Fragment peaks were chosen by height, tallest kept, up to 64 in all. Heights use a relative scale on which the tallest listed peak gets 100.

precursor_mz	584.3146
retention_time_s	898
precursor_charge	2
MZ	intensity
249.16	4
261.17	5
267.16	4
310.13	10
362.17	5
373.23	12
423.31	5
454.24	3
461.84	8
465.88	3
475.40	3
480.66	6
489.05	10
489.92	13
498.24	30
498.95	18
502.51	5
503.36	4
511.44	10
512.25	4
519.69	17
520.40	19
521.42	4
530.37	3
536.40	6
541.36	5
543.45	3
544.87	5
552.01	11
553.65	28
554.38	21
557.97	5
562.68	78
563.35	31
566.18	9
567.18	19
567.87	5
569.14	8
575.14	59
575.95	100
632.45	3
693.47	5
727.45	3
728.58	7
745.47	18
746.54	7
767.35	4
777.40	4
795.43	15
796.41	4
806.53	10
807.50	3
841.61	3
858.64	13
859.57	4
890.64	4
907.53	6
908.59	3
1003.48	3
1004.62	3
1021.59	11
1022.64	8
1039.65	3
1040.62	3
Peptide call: (carb)-EHINRITNK (0.90)
Formula: C48H82N18O16
Calculated mass: 1166.6156 Da
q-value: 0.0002
Protein's organism: Bacillus subtilis
Neutral mass: 1166.615 Da
Order taken from the database: E1-H2, N4-R5
Ion assignments:
* 261.17 = y2
* 362.17 = y3
* 475.40 = y4
* 745.47 = y6
* 373.23 = y6^2
* 858.64 = y7
* 310.13 = b2
* 423.31 = b3
* 693.47 = b5
* 806.53 = b6
* 907.53 = b7
* 1021.59 = b8
* 511.44 = b8^2
* 727.45 = y6-H2O
* 841.61 = y7-NH3
* 1003.48 = b8-H2O
* 575.14 = p-H2O^2
* 746.54 = y6 13C
* 807.50 = b6 13C
* 859.57 = y7 13C
* 908.59 = b7 13C
* 1022.64 = b8 13C

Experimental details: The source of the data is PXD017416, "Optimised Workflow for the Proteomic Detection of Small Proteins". Source species: Bacillus subtilis subsp. subtilis str. 168. Experimental condition: strain: 168 trp+; material: cells; extract: Lys-C digest; method: LTQ Orbitrap Elite, CID. How were the ions fragmented? By CID. Fragment masses are of low resolution, good to about 0.5 m/z.